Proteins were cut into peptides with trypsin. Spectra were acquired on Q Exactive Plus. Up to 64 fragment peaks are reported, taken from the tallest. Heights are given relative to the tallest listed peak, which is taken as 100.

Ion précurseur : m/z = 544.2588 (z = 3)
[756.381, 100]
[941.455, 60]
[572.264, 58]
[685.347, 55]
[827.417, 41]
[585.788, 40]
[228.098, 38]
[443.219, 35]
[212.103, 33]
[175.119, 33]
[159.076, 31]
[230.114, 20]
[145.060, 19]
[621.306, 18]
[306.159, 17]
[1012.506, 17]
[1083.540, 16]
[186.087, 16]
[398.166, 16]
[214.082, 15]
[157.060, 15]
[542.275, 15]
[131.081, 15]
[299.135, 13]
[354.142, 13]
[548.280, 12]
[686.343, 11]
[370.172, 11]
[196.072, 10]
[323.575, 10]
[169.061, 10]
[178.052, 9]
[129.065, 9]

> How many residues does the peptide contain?
17 amino acid residues.

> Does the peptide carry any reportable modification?
No modifications to list.

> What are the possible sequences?
1. GSSSAASAANAAIEHMR | 99%

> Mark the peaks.
131.081 SA-CO internal | 145.060 b2 | 159.076 SA internal | 175.119 y1 | 186.087 AN internal | 212.103 SAA-H2O internal | 214.082 b3-H2O | 230.114 SAA internal | 306.159 y2 | 443.219 y3 | 542.275 y10(2+) | 572.264 y4 | 585.788 y11(2+) | 621.306 y12(2+) | 685.347 y5 | 756.381 y6 | 827.417 y7 | 941.455 y8 | 1012.506 y9 | 1083.540 y10